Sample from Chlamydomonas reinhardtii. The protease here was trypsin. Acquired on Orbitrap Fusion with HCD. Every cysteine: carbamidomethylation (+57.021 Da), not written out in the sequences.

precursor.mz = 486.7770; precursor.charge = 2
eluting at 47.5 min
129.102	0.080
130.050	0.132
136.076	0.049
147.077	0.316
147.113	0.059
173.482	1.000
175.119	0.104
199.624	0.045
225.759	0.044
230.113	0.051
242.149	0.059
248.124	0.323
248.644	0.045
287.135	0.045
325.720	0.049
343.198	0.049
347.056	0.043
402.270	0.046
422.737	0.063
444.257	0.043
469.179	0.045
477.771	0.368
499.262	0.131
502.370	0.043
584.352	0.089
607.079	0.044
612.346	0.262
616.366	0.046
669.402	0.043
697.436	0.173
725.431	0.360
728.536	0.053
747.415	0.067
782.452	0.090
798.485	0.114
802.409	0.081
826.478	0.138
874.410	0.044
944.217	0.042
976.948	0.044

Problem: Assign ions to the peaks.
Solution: 147.077 (y1+), 248.124 (y2+), 499.262 (b5+), 612.346 (b6+), 725.431 (b7+), 826.478 (b8+), 130.050 (y1-NH3+), 230.113 (y2-H2O+), 343.198 (y3-H2O+), 584.352 (a6+), 697.436 (a7+), 798.485 (a8+), 477.771 (precursor-H2O++)

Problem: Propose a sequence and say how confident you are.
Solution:
* RAAEALLTQ (confidence 99%)

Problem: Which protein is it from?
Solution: Amine oxidase domain-containing protein (CHLRE_12g560900v5, A0A2K3D5G7), residues 459 to 467.

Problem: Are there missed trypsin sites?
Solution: 1 in total, after R1.

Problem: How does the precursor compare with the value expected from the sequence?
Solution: The calculated m/z comes out at 486.7773, for an error of -0.6 ppm.